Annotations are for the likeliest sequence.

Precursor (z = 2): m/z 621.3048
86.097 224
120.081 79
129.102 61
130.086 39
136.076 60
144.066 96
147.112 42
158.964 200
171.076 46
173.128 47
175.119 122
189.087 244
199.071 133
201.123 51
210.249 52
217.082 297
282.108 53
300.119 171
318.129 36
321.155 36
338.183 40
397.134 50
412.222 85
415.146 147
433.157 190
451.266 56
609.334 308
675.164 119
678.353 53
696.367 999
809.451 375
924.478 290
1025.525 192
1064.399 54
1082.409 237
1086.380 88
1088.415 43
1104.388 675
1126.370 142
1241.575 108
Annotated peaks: y6 at 696.367 | y7 at 809.451 | y5 at 609.334 | b2 at 217.082 | y8 at 924.478 | a2 at 189.087 | L/I immonium at 86.097 | y9 at 1025.525 | b4 at 433.157 | b3-H2O at 300.119 | b4-H2O at 415.146 | b2-H2O at 199.071 | y1 at 175.119 | Y immonium at 136.076 | y3 at 451.266 | y6-H2O at 678.353 | int(IS) at 201.123 | int(IS-CO) at 173.128 | y2 at 338.183 | b3 at 318.129 | y2-NH3 at 321.155
Potential peptides: {"DTTDISGTLYR": "high, 99%"}
Elemental formula: C52H84N14O21 | From protein: Uncharacterized protein (NVIE_0148, A0A060HC26) | Location: 40-50 | Taxon: Nitrososphaera viennensis

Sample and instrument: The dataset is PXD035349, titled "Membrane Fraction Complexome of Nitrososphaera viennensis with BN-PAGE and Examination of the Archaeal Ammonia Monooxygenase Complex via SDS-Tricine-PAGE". The analysed material came from Nitrososphaera viennensis EN76. Proteins were digested with trypsin. For these measurements the instrument was Q Exactive HF. Peaks come from MaxQuant's processed lists, in which most multiply charged fragments are given as 1+.